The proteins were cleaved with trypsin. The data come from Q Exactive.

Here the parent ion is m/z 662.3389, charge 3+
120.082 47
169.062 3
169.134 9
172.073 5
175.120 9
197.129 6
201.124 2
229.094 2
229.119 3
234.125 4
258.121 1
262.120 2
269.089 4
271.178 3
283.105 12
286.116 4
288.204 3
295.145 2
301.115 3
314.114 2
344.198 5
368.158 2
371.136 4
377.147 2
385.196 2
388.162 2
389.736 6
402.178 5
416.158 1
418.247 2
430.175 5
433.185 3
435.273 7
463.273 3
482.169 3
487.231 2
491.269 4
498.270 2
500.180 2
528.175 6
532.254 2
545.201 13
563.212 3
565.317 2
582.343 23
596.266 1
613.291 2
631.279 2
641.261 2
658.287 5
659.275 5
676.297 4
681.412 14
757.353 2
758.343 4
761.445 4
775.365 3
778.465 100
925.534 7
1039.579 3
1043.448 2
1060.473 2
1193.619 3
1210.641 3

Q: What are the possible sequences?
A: EGNFDLVGNNFPVFFIR (prob. 99%)

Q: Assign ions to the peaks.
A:
175.120 → y1 +R
288.204 → y2 +I
435.273 → y3 +F
582.343 → y4 +F
681.412 → y5 +V
778.465 → y6 +P
389.736 → y6++
925.534 → y7 +F
463.273 → y7++
1039.579 → y8 +N
1210.641 → y10 +GN
301.115 → b3 +EGN
563.212 → b5 +FD
676.297 → b6 +L
775.365 → b7 +V
1060.473 → b10 +GNN
271.178 → y2-NH3
418.247 → y3-NH3
565.317 → y4-NH3
761.445 → y6-NH3
1193.619 → y10-NH3
169.062 → b2-H2O
283.105 → b3-H2O
430.175 → b4-H2O
545.201 → b5-H2O
658.287 → b6-H2O
659.275 → b6-NH3
757.353 → b7-H2O
758.343 → b7-NH3
1043.448 → b10-NH3
169.134 → internal-PV-CO
172.073 → internal-GN
197.129 → internal-PV
201.124 → internal-DL-CO
229.094 → internal-NN
229.119 → internal-DL
234.125 → internal-NF-CO
262.120 → internal-NF
286.116 → internal-GNN
295.145 → internal-FF
344.198 → internal-FPV
377.147 → internal-NFD
433.185 → internal-GNNF
491.269 → internal-FPVF
120.082 → imm. F

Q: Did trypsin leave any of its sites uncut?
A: None present.

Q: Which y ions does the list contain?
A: y1, y2, y3, y4, y5, y6, y7, y8 and y10.